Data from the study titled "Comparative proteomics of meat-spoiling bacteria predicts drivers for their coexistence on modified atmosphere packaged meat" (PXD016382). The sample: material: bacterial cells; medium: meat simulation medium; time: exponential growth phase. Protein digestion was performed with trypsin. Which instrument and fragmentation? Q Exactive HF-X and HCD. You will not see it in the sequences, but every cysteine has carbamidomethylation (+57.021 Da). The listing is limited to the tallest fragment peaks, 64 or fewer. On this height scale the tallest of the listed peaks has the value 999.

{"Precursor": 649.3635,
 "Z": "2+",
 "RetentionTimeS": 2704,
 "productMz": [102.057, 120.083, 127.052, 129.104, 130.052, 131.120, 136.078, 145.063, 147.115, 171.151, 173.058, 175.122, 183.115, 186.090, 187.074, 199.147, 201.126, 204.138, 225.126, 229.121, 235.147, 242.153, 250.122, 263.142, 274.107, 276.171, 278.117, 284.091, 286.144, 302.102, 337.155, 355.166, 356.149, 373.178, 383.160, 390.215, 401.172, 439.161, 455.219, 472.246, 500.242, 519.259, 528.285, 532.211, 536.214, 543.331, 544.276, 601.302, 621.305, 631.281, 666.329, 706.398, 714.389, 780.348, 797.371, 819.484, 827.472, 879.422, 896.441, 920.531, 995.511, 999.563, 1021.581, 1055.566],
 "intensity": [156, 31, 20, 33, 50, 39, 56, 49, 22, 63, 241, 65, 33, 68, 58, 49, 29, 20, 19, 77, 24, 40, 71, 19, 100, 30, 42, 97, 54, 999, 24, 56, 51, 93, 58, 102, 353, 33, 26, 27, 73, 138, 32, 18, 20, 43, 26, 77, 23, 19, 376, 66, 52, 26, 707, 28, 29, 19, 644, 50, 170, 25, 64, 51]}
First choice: unknown
Neutral mass: 1296.712 Da